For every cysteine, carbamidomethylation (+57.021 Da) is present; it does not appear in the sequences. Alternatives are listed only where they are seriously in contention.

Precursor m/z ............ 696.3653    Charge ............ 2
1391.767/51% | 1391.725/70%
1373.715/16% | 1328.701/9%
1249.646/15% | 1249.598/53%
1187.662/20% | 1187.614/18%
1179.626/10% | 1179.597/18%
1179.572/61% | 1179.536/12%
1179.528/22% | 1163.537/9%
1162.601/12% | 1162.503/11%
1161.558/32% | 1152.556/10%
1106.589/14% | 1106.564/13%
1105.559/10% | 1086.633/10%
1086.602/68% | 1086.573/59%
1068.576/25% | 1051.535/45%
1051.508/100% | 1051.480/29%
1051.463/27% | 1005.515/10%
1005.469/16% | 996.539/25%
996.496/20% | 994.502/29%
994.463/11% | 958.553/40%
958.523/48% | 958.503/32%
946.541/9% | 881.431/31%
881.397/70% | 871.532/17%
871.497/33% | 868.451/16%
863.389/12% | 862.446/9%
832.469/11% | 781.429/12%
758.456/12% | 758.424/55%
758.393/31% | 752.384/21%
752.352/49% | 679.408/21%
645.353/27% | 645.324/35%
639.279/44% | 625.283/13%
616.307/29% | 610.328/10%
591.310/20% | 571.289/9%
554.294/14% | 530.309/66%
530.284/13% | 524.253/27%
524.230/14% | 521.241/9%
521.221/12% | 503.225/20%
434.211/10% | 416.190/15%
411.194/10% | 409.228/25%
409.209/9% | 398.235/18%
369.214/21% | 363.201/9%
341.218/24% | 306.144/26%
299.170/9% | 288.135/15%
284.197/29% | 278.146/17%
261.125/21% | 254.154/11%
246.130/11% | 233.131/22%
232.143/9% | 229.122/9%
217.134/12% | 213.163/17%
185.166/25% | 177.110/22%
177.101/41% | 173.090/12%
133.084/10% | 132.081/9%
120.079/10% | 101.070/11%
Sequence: IVQGLELDDFSR, probability 99%
Mods: none; Theoretical neutral mass: 1390.7092 Da; Precursor error: +4.9 ppm; Backbone bonds with an ion: 7 of 11; Order not fixed by the main ion series: I1-V2, D9-R12
Marked peaks: {"1051.508": "y9+", "1391.725": "precursor+", "881.397": "y7+", "1179.572": "y10+", "752.352": "y6+", "639.279": "y5+", "1161.558": "y10-H2O+", "994.502": "y8+", "524.253": "y4+", "185.166": "a2+", "341.218": "b3+", "398.235": "b4+", "213.163": "b2+", "863.389": "y7-H2O+", "120.079": "Imm-F", "299.170": "internal-QGL"}

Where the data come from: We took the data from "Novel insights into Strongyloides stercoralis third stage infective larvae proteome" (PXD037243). The sample material stems from Strongyloides stercoralis. Experimental condition: material: infective third-stage larvae (iL3); time: 3 days agar plate culture; extract: RapiGest SF in TEAB lysate, tryptic digest. Protein digestion was performed with trypsin. Mass spectrometer: TripleTOF 5600.